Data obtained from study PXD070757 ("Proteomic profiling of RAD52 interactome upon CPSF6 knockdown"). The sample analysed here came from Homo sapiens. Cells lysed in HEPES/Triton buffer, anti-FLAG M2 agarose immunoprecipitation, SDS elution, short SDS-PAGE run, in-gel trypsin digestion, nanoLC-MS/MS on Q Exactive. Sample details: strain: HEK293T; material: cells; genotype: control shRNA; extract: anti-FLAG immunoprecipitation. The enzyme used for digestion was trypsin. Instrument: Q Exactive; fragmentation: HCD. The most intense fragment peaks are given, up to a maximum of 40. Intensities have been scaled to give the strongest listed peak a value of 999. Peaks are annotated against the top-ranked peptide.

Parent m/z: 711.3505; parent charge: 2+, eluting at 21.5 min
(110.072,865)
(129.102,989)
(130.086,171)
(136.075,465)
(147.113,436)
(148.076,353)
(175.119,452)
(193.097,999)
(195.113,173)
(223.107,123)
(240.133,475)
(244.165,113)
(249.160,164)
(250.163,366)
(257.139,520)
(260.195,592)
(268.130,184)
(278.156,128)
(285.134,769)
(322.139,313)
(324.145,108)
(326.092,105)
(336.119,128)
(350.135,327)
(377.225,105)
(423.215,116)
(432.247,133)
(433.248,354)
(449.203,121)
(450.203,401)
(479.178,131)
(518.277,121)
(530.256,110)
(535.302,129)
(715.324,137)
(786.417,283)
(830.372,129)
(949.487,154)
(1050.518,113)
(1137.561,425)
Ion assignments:
110.072 imm H
136.075 imm Y
175.119 y1
257.139 a2
285.134 b2
322.139 TYG internal
786.417 y8
949.487 y9
1050.518 y10
1137.561 y11
Match: HFSTYGAAVAQNR
Confidence: probable
Modifications: none | Formula: C62H92N20O19 | Calculated mass: 1420.6848 Da | Precursor mass error: +1.2 ppm | Intensity explained: 35% | Cleavages seen: 5 of 12 | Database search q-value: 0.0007 | Organism: Homo sapiens | Neutral mass: 1420.686 Da | Order not shown by the fragments: H1-F2, G6-N12